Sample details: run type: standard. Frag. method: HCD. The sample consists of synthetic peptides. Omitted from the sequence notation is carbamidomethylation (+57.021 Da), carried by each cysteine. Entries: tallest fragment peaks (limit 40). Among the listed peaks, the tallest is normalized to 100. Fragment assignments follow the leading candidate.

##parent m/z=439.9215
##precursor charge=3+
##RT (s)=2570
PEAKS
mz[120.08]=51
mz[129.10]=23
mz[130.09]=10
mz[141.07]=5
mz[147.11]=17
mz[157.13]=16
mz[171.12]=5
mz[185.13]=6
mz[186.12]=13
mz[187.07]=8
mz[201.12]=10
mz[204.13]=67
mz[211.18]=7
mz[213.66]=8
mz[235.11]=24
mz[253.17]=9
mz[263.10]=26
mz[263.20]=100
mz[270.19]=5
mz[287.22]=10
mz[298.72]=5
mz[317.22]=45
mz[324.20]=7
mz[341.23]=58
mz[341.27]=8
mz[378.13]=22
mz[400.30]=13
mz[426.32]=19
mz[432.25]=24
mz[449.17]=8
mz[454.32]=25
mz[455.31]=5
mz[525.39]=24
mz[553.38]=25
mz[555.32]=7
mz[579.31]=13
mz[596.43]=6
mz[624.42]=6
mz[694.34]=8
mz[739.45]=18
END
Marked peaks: 120.08 -> imm F, 129.10 -> y1-H2O, 130.09 -> y1-NH3, 147.11 -> y1, 157.13 -> a2, 171.12 -> b3++, 185.13 -> b2, 186.12 -> y2-H2O, 187.07 -> int(AD), 204.13 -> y2, 235.11 -> int(DF-CO), 263.10 -> int(DF), 270.19 -> int(LR), 317.22 -> y3, 324.20 -> b3-NH3, 341.23 -> b3, 378.13 -> int(DFD), 426.32 -> a4, 432.25 -> y4, 449.17 -> int(ADFD), 454.32 -> b4, 525.39 -> a5, 553.38 -> b5, 579.31 -> y5, 596.43 -> a6, 624.42 -> b6, 694.34 -> y6, 739.45 -> b7
Possible sequences:
1. ALRLVADFDLGK (prob. 99%)
Modifications: none
Calculated monoisotopic mass: 1316.7452 Da
Intensity explained: 76%
Measured neutral mass: 1316.743 Da
Order not fixed by the main ion series: A1-L2